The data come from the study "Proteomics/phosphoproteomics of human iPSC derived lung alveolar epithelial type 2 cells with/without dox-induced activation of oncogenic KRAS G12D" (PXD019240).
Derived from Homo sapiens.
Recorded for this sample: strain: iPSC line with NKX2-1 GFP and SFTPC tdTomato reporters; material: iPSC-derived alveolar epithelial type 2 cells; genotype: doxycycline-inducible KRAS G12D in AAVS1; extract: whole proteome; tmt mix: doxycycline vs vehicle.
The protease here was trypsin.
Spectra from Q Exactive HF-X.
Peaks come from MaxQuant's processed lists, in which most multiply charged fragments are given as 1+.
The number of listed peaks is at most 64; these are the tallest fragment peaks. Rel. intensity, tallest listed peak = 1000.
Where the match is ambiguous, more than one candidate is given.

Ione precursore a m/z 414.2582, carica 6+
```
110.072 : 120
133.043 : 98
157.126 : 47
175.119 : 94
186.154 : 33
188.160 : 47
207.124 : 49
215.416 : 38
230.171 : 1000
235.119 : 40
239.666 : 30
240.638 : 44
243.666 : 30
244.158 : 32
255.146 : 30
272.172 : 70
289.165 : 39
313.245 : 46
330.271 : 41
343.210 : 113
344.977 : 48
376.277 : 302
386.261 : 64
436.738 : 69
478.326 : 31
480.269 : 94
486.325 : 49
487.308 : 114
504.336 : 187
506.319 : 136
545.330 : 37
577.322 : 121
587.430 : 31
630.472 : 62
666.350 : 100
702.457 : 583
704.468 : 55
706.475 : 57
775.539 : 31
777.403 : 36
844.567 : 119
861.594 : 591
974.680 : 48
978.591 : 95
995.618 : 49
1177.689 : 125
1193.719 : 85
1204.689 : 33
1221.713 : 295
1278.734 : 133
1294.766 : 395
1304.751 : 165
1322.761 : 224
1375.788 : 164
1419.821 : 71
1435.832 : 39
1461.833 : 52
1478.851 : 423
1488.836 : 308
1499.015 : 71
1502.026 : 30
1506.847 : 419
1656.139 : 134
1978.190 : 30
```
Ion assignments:
ion	m/z
imm. H	110.072
intact tag	230.171
y2-NH3^2	244.158
y1	376.277
y2-H2O	486.325
y2-NH3	487.308
y2	504.336
b1	587.430
b2	702.457
y3-NH3	844.567
y3	861.594
y4	974.680
b4-NH3	978.591
b4	995.618
a6	1193.719
b6-NH3	1204.689
b6	1221.713
a7	1294.766
b7-H2O	1304.751
b7	1322.761
b8	1419.821
a9	1478.851
b9-H2O	1488.836
b9	1506.847
Hits:
1) [+229.1629]-K[+229.1629]DHRPETPSIK[+229.1629]QK[+229.1629], very high
PTMs: a TMT 6/10/11-plex tag on the N-terminus, a TMT 6/10/11-plex tag on K1, a TMT 6/10/11-plex tag on K11 and a TMT 6/10/11-plex tag on K13
Molecular formula: C99[13C]16H194N26[15N]4O29
Calculated mass: 2479.5046 Da
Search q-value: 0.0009
Species: Homo sapiens
Order taken from the database: H3-R4, P5-E6